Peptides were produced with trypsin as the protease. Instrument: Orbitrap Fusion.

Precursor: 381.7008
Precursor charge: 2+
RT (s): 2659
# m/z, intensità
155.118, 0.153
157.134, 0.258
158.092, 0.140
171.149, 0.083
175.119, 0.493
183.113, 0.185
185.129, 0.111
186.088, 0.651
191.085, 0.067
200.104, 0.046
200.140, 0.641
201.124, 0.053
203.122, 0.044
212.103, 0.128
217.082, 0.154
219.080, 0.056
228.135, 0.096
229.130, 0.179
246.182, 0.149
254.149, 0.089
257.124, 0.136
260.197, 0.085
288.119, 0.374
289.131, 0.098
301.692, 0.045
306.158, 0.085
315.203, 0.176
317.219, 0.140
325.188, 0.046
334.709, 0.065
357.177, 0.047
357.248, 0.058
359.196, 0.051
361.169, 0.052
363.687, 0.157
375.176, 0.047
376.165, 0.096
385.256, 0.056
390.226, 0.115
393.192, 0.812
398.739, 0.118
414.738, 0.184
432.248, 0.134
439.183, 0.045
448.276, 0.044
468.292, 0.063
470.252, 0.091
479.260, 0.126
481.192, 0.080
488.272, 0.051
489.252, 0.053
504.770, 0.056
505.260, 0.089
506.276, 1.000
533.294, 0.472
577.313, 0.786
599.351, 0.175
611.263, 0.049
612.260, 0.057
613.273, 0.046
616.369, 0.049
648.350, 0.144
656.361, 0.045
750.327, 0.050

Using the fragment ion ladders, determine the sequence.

A precursor at m/z 381.7008 with charge 2+ means a neutral mass of 761.387 Da.

y ladder, starting at 19.018 for water plus a proton, read from the C-terminus:
y1 175.119: +156.101 = R
y2 306.158: +131.039 = M
y3 393.192: +87.034 = S
y4 506.276: +113.084 = L/I
y5 577.313: +71.037 = A
y6 648.350: +71.037 = A
Delta mass, final y ion to intact peptide (MH+): 114.04 = a mass that would fit N, or G + G

b ladder, read from the N-terminal end, beginning with a proton (1.007):
b 186.088: +185.081 = a gap that fits A + N, or G + Q (order open)
b 257.124: +71.036 = A

Reading, N- to C-terminus: {114.04}AALSMR (unresolved stretches are given as masses). Leu and Ile weigh the same, so both are written L.

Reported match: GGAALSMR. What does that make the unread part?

114.04 = GG (calculated 114.043)
Peptide mass: 761.385 Da (calculated).

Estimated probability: 0.99
Ions assigned: 157.134 -> internal-AL-CO, 158.092 -> a3, 175.119 -> y1, 183.113 -> internal-LS-H2O, 185.129 -> internal-AL, 186.088 -> b3, 191.085 -> internal-SM-CO, 200.104 -> internal-GAA, 201.124 -> internal-LS, 219.080 -> internal-SM, 229.130 -> a4, 257.124 -> b4, 289.131 -> y2-NH3, 306.158 -> y2, 376.165 -> y3-NH3, 393.192 -> y3, 489.252 -> y4-NH3, 506.276 -> y4, 577.313 -> y5, 648.350 -> y6